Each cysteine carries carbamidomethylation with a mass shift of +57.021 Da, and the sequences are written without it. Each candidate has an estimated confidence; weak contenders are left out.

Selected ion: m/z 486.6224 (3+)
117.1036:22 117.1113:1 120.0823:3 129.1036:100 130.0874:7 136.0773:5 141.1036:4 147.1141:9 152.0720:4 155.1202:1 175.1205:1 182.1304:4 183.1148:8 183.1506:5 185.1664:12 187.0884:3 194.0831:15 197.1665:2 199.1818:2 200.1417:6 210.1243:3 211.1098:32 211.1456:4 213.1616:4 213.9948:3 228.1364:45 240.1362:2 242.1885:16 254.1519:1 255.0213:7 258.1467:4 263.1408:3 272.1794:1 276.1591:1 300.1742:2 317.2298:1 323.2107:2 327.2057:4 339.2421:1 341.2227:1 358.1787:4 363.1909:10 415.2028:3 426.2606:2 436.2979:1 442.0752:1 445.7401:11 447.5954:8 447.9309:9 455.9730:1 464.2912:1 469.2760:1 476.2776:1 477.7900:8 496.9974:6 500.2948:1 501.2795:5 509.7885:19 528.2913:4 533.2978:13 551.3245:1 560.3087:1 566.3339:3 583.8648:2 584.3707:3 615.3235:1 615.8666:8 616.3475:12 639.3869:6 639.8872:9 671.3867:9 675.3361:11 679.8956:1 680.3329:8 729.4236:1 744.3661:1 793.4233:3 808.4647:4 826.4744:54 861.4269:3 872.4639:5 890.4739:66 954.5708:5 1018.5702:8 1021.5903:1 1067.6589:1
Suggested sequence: VQVLKPLM(+15.99)GLSEK - 0.99
Formula: C65H116N16O19S
Neutral mass: 1456.845 Da
Residues the ladder does not order: none
Labelled peaks: 129.1036 -> y1-H2O | 890.4739 -> y8 | 826.4744 -> y8-CH4SO | 228.1364 -> b2 | 211.1098 -> b2-NH3 | 509.7885 -> y9^2 | 242.1885 -> internal LK | 533.2978 -> y5 | 185.1664 -> internal VL-CO | 445.7401 -> y8^2 | 363.1909 -> y3 | 671.3867 -> y12-NH3^2 | 147.1141 -> y1 | 1018.5702 -> y9 | 615.8666 -> y11^2 | 680.3329 -> y6 | 477.7900 -> y9-CH4SO^2 | 130.0874 -> y1-NH3 | 200.1417 -> a2 | 501.2795 -> y9-NH3^2 | 954.5708 -> y9-CH4SO | 183.1506 -> internal PL-CO | 872.4639 -> y8-H2O | 258.1467 -> y2-H2O | 528.2913 -> internal PLM(+15.99)GL | 211.1456 -> internal PL | 213.1616 -> internal VL | 327.2057 -> b3 | 415.2028 -> internal PLM(+15.99)G | 566.3339 -> y10^2 | 793.4233 -> y7 | 210.1243 -> b2-H2O | 583.8648 -> y11-CH4SO^2 | 729.4236 -> y7-CH4SO | 1067.6589 -> y10-CH4SO | 476.2776 -> y4 | 341.2227 -> internal QVL | 276.1591 -> y2 | 615.3235 -> internal PLM(+15.99)GLS | 679.8956 -> y12^2 | 339.2421 -> internal LKP

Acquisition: Derived from Homo sapiens. Digestion: trypsin. Ion dissociation was performed by HCD.